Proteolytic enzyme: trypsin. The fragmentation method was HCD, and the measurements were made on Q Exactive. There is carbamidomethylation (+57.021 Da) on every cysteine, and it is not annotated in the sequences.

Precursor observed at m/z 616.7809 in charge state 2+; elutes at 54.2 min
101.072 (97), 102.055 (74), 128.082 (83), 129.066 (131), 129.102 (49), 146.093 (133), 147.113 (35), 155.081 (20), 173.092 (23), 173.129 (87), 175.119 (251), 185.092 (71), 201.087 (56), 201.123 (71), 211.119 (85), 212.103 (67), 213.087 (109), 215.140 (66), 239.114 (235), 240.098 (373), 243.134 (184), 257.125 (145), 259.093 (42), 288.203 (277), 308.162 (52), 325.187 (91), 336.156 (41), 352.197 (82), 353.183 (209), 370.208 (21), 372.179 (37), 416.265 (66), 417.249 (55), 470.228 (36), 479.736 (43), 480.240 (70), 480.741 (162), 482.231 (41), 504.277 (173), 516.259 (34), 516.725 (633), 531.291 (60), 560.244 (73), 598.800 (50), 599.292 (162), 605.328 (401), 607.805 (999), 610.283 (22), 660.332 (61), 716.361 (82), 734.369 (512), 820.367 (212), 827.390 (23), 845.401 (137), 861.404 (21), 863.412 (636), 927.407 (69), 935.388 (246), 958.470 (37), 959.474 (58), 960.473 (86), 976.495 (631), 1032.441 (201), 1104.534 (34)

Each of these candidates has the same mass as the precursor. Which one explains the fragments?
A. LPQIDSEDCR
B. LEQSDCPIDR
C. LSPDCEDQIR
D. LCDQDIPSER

Which one? C, LSPDCEDQIR. Matches among the b and y ions: 2 for A, 3 for B, 11 for C and 3 for D.

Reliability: 99%
Identified fragments: y1 = 175.119; y2 = 288.203; y3 = 416.265; y4 = 531.291; y5 = 660.332; y6 = 820.367; y7 = 935.388; y8 = 1032.441; y8²⁺ = 516.725; y9²⁺ = 560.244; b2 = 201.123; a2 = 173.129; imm(Q) = 101.072; imm(E) = 102.055
Apparently also in the isolation window: QQLEETSEIR/2 at m/z 616.81, with b2 = 257.125; b3 = 370.208; y3 = 417.249; y4 = 504.277; y5 = 605.328; y6 = 734.369; y7 = 863.412; y8 = 976.495